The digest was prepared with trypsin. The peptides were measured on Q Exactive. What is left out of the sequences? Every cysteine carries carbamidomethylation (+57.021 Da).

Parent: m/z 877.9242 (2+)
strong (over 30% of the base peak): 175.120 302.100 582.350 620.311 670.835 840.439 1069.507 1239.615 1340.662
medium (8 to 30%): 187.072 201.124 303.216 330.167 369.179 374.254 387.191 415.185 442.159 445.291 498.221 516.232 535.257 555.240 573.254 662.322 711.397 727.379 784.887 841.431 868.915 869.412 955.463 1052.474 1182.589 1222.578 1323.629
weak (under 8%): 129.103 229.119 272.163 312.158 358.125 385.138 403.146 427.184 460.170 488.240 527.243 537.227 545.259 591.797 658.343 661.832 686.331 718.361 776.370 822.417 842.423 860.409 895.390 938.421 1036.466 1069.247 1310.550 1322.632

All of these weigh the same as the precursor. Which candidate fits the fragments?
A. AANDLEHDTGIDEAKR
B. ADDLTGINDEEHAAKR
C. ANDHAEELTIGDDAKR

Option B. b and y ions matched in the spectrum: 3 for A, 24 for B and 3 for C.

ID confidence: very high, 99%
Peak assignments: [(175.12, "y1"), (187.07, "b2"), (201.12, "int(DL-CO)"), (229.12, "int(DL)"), (272.16, "int(LTG)"), (302.10, "b3"), (303.22, "y2"), (312.16, "int(DLT-H2O)"), (330.17, "int(DLT)"), (374.25, "y3"), (387.19, "a4"), (415.19, "b4"), (445.29, "y4"), (488.24, "a5"), (498.22, "b5-H2O"), (516.23, "b5"), (535.26, "y9²⁺"), (545.26, "a6"), (555.24, "b6-H2O"), (573.25, "b6"), (582.35, "y5"), (591.80, "y10²⁺"), (620.31, "y11²⁺"), (661.83, "y12-H2O²⁺"), (662.32, "y12-NH3²⁺"), (670.84, "y12²⁺"), (711.40, "y6"), (727.38, "y13²⁺"), (776.37, "y14-NH3²⁺"), (784.89, "y14²⁺"), (840.44, "y7"), (868.92, "precursor-H2O²⁺"), (869.41, "precursor-NH3²⁺"), (955.46, "y8"), (1052.47, "y9-NH3"), (1069.51, "y9"), (1182.59, "y10"), (1222.58, "y11-NH3"), (1239.62, "y11"), (1310.55, "b12"), (1323.63, "y12-NH3"), (1340.66, "y12")]